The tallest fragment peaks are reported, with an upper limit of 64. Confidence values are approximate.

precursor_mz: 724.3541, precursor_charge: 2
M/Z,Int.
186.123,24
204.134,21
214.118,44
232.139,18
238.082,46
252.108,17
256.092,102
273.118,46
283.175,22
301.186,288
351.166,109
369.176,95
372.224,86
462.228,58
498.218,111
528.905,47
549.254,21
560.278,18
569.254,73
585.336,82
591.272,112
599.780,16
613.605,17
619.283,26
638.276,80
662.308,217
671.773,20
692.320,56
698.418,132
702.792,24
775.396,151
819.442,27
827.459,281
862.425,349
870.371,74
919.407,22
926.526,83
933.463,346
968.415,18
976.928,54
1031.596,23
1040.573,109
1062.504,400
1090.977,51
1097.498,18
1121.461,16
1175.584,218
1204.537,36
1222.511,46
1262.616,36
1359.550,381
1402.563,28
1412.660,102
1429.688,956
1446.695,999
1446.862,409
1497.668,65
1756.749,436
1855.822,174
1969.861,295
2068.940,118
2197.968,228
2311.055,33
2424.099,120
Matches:
1) [Carbamidomethyl]-QSLEASLAETEGR, probability 0.80
Measured neutral mass: 1446.694 Da
Fragment matches: 232.139 (y2); 462.228 (y4); 591.272 (y5); 662.308 (y6); 775.396 (y7); 862.425 (y8); 933.463 (y9); 1062.504 (y10); 1175.584 (y11); 1262.616 (y12); 273.118 (b2); 256.092 (b2-NH3); 369.176 (b3-NH3); 498.218 (b4-NH3); 569.254 (b5-NH3)

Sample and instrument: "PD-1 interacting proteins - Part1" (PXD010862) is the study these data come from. The sample was obtained from Mus musculus. Sample details: material: CD4+ effector T cells; extract: Strep-Tactin affinity purification of PD-1 complexes. Digested with trypsin. Measurements were performed with Orbitrap Fusion Lumos as the instrument. Processing: isotope clusters collapsed and converted to charge 1; other peaks left as measured.